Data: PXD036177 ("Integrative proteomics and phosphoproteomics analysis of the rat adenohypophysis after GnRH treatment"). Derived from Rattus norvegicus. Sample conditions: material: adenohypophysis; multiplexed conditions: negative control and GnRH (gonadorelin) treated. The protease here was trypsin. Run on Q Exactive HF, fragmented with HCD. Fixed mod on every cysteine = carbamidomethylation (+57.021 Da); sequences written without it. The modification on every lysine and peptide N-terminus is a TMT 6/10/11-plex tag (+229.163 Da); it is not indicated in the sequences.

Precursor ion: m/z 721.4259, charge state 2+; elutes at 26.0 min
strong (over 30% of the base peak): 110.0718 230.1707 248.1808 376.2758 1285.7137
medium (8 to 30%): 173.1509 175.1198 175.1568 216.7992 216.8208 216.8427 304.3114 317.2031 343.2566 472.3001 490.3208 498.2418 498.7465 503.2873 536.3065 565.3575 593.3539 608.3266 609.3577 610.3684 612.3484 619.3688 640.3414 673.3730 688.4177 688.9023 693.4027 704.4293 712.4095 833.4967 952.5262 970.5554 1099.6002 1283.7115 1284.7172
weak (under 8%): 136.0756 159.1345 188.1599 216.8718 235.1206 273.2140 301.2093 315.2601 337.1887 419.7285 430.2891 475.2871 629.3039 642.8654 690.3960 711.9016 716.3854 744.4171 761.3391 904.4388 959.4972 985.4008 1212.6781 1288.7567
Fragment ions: 376.28 y1 | 490.32 y2 | 619.37 y3 | 833.50 y5 | 970.56 y6 | 1099.60 y7 | 343.26 b1 | 472.30 b2 | 609.36 b3 | 952.53 b6 | 704.43 b4-H2O | 315.26 a1 | 110.07 imm. H | 230.17 whole tag
Rank 1: LEHLTENK
Confidence: 99%
Other contenders: nothing close
Theoretical neutral mass: 1440.8342 Da | Mass error: +2.1 ppm | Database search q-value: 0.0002 | Organism: Rattus norvegicus